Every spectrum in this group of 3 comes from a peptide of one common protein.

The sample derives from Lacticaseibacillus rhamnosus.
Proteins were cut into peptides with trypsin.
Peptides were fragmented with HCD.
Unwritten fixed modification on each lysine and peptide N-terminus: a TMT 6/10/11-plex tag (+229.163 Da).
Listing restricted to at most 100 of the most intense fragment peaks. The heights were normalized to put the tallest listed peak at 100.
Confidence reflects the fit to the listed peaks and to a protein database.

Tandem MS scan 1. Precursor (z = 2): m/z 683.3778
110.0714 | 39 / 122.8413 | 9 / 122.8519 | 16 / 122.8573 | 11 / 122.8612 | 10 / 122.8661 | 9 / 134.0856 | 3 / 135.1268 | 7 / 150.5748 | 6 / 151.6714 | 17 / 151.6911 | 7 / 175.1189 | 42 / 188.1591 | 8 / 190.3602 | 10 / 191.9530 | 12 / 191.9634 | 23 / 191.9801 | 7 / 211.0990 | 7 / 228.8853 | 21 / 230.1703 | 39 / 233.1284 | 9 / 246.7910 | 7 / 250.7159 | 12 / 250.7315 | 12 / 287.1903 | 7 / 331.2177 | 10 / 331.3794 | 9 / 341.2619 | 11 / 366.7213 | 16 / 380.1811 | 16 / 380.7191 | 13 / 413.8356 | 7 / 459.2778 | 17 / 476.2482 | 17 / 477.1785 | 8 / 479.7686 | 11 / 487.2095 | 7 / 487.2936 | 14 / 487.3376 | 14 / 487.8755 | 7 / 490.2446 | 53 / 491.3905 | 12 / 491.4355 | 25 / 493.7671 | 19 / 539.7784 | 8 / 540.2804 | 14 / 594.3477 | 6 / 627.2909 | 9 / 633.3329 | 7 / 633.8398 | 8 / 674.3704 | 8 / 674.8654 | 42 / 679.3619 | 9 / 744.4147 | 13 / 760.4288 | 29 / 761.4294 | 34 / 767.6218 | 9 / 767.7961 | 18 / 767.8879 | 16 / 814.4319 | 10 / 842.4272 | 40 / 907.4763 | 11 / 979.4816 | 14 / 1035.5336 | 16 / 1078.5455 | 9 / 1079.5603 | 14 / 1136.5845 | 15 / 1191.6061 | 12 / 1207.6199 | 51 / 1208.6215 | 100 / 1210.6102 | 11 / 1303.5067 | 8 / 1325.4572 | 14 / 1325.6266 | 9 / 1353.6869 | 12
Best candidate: TQYGYHVIR 0.99
Labelled peaks:
110.0714  imm. H
175.1189  y1
230.1703  intact tag
331.2177  b1
459.2778  b2
490.2446  b6++
539.7784  b7++
594.3477  a3
674.3704  precursor-H2O++
674.8654  precursor-NH3++
679.3619  b4
744.4147  y6
814.4319  a5
842.4272  b5
907.4763  y7
979.4816  b6
1035.5336  y8
1078.5455  b7

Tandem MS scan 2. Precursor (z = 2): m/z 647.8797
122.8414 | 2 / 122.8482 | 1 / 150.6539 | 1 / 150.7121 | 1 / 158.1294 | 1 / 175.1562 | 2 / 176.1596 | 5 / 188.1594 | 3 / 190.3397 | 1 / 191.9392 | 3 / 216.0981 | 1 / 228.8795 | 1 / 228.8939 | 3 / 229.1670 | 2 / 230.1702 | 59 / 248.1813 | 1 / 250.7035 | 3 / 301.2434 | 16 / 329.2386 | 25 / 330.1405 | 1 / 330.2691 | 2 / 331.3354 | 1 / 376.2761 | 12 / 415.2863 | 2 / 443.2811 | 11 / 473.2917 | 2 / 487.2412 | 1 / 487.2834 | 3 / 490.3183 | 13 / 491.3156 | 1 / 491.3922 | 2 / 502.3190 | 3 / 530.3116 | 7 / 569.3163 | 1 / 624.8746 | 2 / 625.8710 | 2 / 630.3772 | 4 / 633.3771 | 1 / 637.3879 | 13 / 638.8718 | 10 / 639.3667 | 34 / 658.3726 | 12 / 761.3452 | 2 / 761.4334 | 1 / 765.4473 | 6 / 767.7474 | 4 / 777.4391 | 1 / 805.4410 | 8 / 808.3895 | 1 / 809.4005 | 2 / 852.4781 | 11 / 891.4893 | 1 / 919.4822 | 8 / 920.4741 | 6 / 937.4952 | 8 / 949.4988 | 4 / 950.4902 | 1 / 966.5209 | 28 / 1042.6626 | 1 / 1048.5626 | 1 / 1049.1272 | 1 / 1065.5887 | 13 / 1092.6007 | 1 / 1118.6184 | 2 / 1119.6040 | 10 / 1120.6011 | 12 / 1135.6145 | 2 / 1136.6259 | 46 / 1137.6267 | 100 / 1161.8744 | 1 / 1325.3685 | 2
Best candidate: VNSQFNK 0.99
Labelled peaks:
216.0981  internal-SQ
230.1702  intact tag
301.2434  a1
329.2386  b1
330.1405  internal-NSQ
376.2761  y1
415.2863  a2
443.2811  b2
473.2917  y2-NH3
490.3183  y2
502.3190  a3
530.3116  b3
630.3772  a4
637.3879  y3
638.8718  precursor-H2O++
639.3667  precursor-NH3++
658.3726  b4
765.4473  y4
805.4410  b5
852.4781  y5
891.4893  a6
919.4822  b6
949.4988  y6-NH3
966.5209  y6

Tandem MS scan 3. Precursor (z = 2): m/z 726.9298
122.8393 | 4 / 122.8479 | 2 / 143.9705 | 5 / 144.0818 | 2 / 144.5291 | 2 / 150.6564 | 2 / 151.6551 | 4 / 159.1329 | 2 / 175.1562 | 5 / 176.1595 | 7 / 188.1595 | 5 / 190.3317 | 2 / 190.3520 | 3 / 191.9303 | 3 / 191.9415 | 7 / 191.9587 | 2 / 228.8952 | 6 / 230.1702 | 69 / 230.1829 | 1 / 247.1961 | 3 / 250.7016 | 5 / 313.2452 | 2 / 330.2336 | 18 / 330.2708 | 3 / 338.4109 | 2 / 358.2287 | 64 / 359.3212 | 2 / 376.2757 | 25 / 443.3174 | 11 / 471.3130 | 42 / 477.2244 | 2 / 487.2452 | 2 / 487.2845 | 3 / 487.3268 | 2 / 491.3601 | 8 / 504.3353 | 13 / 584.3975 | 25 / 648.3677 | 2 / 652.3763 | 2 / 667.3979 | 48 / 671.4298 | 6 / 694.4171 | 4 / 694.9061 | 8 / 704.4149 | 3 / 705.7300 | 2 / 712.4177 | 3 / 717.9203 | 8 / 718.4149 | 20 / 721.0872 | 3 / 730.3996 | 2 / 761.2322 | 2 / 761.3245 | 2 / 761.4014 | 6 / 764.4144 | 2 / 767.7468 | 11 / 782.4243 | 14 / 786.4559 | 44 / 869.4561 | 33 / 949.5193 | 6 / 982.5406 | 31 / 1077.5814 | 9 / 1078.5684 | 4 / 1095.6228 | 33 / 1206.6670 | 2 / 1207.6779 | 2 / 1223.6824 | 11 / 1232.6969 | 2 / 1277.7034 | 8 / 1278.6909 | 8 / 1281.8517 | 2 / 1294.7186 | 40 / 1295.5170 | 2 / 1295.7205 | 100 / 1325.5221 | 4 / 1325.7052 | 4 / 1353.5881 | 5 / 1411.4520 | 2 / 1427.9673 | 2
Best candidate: QIISDYQK 0.99
Labelled peaks:
230.1702  intact tag
330.2336  a1
358.2287  b1
376.2757  y1
443.3174  a2
471.3130  b2
504.3353  y2
584.3975  b3
667.3979  y3
671.4298  b4
717.9203  precursor-H2O++
718.4149  precursor-NH3++
764.4144  y4-H2O
782.4243  y4
786.4559  b5
869.4561  y5
949.5193  b6
982.5406  y6
1077.5814  b7
1095.6228  y7

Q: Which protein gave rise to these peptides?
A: Foldase protein PrsA (prsA, A0AAX0K1Y8).

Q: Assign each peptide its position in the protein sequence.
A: VNSQFNK (74-80), QIISDYQK (154-161), TQYGYHVIR (222-230).

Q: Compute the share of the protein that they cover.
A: Coverage: 24 of 300 residues, 8%.